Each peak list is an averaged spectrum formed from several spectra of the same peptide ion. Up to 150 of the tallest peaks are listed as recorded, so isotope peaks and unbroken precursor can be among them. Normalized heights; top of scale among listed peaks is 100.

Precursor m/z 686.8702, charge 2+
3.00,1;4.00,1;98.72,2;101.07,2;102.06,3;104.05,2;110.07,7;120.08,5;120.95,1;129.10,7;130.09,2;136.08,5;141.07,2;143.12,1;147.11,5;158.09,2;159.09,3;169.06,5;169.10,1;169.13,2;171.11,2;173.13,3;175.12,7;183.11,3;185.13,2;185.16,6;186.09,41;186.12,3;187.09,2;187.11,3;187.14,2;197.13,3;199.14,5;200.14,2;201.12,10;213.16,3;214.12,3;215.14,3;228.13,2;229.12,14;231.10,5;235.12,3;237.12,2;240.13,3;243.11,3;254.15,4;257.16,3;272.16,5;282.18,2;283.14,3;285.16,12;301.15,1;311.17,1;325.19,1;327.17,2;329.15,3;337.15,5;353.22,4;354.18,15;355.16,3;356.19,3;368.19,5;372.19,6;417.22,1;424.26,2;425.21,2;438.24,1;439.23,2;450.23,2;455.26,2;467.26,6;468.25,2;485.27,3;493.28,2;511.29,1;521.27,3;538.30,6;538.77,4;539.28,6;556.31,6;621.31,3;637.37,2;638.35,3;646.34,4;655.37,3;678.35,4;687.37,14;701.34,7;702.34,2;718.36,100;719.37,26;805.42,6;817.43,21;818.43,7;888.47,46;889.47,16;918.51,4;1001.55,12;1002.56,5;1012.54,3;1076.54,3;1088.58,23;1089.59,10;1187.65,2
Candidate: ANVSIAVPGFQNR
Match probability: 99%
Mods: none | Elemental formula: C60H97N19O18 | Intensity explained: 73% | Backbone bonds with an ion: 9 of 12 | Protein match: Putative oxidoreductase YgfK (ygfK, Q46811) | Protein's organism: Escherichia coli
Peak labels: 101.07 imm(Q), 120.08 imm(F), 143.12 int(AV-CO), 158.09 a2, 169.06 b2-NH3, 169.10 int(VS-H2O), 169.13 int(VP-CO), 171.11 int(AV), 173.13 int(SI-CO), 175.12 y1, 183.11 int(SI-H2O), 185.13 int(IA), 186.09 b2, 186.12 int(NV-CO), 187.09 b2 13C, 187.11 int(VS), 197.13 int(VP), 201.12 int(SI), 214.12 int(NV), 243.11 int(QN), 254.15 int(VPG), 257.16 a3, 272.16 int(SIA), 283.14 int(NVS-H2O), 285.16 b3, 301.15 int(NVS), 325.19 int(AVPG), 354.18 b4-H2O, 355.16 b4-NH3, 372.19 b4, 417.22 y3, 467.26 b5-H2O, 468.25 b5-NH3, 485.27 b5, 538.30 b6-H2O, 539.28 b6-NH3, 556.31 b6, 621.31 y5, 637.37 b7-H2O, 638.35 b7-NH3, 655.37 b7, 701.34 y6-NH3, 702.34 y6-NH3 13C, 718.36 y6, 719.37 y6 13C, 817.43 y7, 818.43 y7 13C, 888.47 y8, 889.47 y8 13C, 1001.55 y9, 1002.56 y9 13C, 1088.58 y10, 1089.59 y10 13C, 1187.65 y11

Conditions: The sample originates from Escherichia coli. Dissociation method: HCD.